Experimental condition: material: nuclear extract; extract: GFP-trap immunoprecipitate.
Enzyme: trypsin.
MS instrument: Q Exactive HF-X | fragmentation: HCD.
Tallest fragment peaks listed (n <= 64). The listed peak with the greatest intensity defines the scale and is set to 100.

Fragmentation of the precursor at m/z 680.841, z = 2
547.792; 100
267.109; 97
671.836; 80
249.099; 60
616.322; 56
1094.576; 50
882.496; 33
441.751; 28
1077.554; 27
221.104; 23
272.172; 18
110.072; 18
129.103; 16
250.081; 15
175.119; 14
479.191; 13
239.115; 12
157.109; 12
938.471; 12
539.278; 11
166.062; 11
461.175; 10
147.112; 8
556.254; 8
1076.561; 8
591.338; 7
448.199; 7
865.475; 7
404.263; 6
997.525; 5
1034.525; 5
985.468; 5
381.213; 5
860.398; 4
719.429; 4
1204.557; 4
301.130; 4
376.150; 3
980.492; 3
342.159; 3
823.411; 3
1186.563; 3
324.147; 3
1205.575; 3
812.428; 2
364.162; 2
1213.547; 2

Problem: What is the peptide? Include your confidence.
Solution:
1. EHPDYKYRPR, 0.99

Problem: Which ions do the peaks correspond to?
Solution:
- y8++, 547.79
- b2, 267.11
- precursor-H2O++, 671.84
- b2-H2O, 249.10
- y9++, 616.32
- y8, 1094.58
- y6, 882.50
- y6++, 441.75
- y8-NH3, 1077.55
- y2, 272.17
- H immonium, 110.07
- y1, 175.12
- b4, 479.19
- a2, 239.12
- y1-H2O, 157.11
- y8-NH3++, 539.28
- b4-H2O, 461.18
- y8-H2O, 1076.56
- y4, 591.34
- y6-NH3, 865.48
- y7, 997.53
- y5, 719.43
- PDY internal, 376.15
- y7-NH3, 980.49
- PDYKYR internal, 823.41
- b9, 1186.56
- b3, 364.16

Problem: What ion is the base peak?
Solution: m/z 547.792 represents y8++, namely the last 8 residues (PDYKYRPR), charge 2+.